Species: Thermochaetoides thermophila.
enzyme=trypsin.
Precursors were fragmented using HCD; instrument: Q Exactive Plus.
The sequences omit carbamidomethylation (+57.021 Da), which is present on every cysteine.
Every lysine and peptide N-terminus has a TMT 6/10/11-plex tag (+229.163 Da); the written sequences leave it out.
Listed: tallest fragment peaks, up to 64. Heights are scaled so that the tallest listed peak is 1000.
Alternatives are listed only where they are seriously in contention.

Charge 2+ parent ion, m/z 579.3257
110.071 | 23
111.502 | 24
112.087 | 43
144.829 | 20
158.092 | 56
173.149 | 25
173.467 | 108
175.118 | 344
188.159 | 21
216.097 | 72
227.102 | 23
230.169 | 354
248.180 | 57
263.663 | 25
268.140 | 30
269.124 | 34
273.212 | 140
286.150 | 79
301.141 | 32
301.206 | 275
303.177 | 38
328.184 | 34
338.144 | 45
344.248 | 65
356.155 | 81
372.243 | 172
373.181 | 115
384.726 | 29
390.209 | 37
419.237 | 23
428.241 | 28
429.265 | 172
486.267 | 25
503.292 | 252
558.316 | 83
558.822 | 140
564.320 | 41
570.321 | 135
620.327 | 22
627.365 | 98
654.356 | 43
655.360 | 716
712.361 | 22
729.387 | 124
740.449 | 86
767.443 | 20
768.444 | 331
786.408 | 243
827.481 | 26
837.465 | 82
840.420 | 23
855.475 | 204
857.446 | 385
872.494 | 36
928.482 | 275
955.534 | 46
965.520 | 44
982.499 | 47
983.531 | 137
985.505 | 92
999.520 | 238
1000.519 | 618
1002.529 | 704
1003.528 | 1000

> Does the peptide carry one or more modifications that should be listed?
The answer is no.

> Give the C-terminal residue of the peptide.
Residue: arginine (R).

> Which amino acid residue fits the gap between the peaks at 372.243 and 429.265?
Here the gap is 57.022, a match for glycine (G) with its residue mass of 57.021.

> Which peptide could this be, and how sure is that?
AAGPELSQR
Confidence: 99%

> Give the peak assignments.
ion	m/z
y1	175.12
y2	303.18
y3	390.21
y4	503.29
y6	729.39
y7	786.41
y8	857.45
b1	301.21
b2	372.24
b3	429.27
b5	655.36
b6	768.44
b7	855.48
b8	983.53
y1-NH3	158.09
y2-NH3	286.15
y3-NH3	373.18
y4-NH3	486.27
y6-NH3	712.36
y8-NH3	840.42
b7-H2O	837.47
b8-H2O	965.52
a1	273.21
a2	344.25
a5	627.37
a6	740.45
a7	827.48
a8	955.53
precursor-H2O²⁺	570.32
internal SQ	216.10
internal PE	227.10
imm. R-NH3	112.09
whole tag	230.17

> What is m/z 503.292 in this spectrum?
Ion: y4. m/z: 503.292. Corresponds to the last 4 residues (LSQR), charge 1+.